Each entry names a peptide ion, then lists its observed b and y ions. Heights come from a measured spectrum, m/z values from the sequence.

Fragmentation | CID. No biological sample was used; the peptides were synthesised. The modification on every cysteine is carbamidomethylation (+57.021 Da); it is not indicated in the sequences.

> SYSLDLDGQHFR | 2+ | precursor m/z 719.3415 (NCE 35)
    594.294 <999> "y10++"
    644.326 <969> "y5"
    759.353 <729> "y6"
    987.464 <719> "y8"
    872.437 <689> "y7"
    459.246 <290> "y3"
    1187.580 <290> "y10"
    550.778 <250> "y9++"
    322.187 <180> "y2"
    1100.548 <180> "y9"
    1116.496 <180> "b10"
    794.357 <160> "b7"
    566.246 <140> "b5"
    1263.564 <130> "b11"
    494.236 <120> "y8++"
    338.135 <110> "b3"
    679.330 <100> "b6"
    587.305 <90> "y4"
    675.826 <80> "y11++"
    251.103 <70> "b2"
    979.437 <60> "b9"
    436.722 <50> "y7++"
    451.219 <20> "b4"
    632.286 <20> "b11++"
    851.378 <20> "b8"

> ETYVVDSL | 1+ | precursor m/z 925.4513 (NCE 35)
    794.357 <999> "b7"
    592.298 <749> "b5"
    707.325 <569> "b6"
    493.229 <529> "b4"
    695.361 <300> "y6"
    394.161 <170> "b3"
    532.298 <150> "y5"
    433.229 <70> "y4"
    796.409 <30> "y7"

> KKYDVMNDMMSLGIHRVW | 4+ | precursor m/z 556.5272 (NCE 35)
    729.853 <999> "y12++"
    672.831 <649> "y11++"
    615.318 <529> "y10++"
    673.671 <230> "b17+++"
    597.326 <220> "y4"
    497.737 <200> "b8++"
    484.277 <190> "y8++"
    795.373 <190> "y13++"
    530.584 <180> "y13+++"
    699.002 <150> "y17+++"
    542.928 <140> "b14+++"
    767.431 <140> "y6"
    634.356 <120> "b5"
    460.267 <110> "y3"
    535.287 <110> "b4"
    757.346 <110> "b13++"
    383.202 <100> "b6++"
    384.219 <100> "y6++"
    765.396 <100> "b6"
    440.761 <90> "y7++"
    299.166 <80> "y4++"
    486.904 <80> "y12+++"
    628.777 <70> "b10++"
    205.097 <60> "y1"
    505.233 <60> "b13+++"
    563.257 <60> "b9++"
    640.648 <60> "b16+++"
    710.410 <60> "y5"
    728.835 <60> "b12++"
    304.166 <50> "y2"
    448.531 <50> "b11+++"
    486.226 <40> "b12+++"
    549.797 <40> "y9++"
    317.682 <30> "b5++"
    410.548 <30> "y10+++"
    440.223 <30> "b7++"
    880.515 <30> "y7"
    967.547 <30> "y8"
    230.637 <20> "y3++"
    268.147 <20> "b4++"
    332.160 <20> "b8+++"
    355.708 <20> "y5++"
    366.867 <20> "y9+++"
    375.840 <20> "b9+++"
    448.890 <20> "y11+++"
    588.614 <20> "b15+++"
    813.888 <20> "b14++"
    844.907 <20> "y14++"
    879.439 <20> "b7"
    994.466 <20> "b8"
    257.197 <10> "b2"
    294.177 <10> "y7+++"
    420.261 <10> "b3"
    656.304 <10> "y16+++"

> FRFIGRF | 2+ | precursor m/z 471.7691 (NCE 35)
    398.235 <999> "y6++"
    639.361 <120> "y5"
    389.230 <80> "b6++"
    492.293 <40> "y4"
    564.329 <40> "b4"
    304.177 <30> "b2"
    379.209 <30> "y3"
    166.086 <20> "y1"
    451.245 <20> "b3"
    621.351 <20> "b5"
    777.452 <10> "b6"

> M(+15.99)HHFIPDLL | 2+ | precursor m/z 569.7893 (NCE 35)
    504.242 <999> "b8++"
    682.313 <829> "b5"
    457.266 <699> "y4"
    447.700 <240> "b7++"
    894.393 <110> "b7"
    245.186 <50> "y2"
    1007.477 <40> "b8"
    285.102 <20> "b2"
    422.160 <20> "b3"
    390.187 <10> "b6++"
    854.477 <10> "y7"

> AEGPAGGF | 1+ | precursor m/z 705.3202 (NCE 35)
    505.241 <999> "y6"
    448.219 <290> "y5"
    540.241 <240> "b7"
    483.220 <190> "b6"
    426.198 <100> "b5"
    634.283 <30> "y7"
    351.166 <20> "y4"

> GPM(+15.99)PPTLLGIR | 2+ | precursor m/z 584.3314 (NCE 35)
    866.546 <999> "y8"
    507.294 <160> "y9++"
    302.117 <70> "b3"
    433.777 <70> "y8++"
    769.493 <60> "y7"
    1013.581 <50> "y9"
    345.224 <30> "y3"
    555.821 <30> "y10++"
    823.438 <30> "b8"
    399.170 <20> "b4"
    458.309 <20> "y4"
    385.250 <10> "y7++"
    710.354 <10> "b7"
    993.544 <10> "b10"

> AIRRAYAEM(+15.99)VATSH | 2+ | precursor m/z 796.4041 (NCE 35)
    718.869 <999> "b13++"
    661.297 <363> "y6"
    931.511 <363> "b8"
    466.259 <182> "b8++"
    624.830 <182> "b11++"
    675.353 <182> "b12++"
    760.886 <91> "y13++"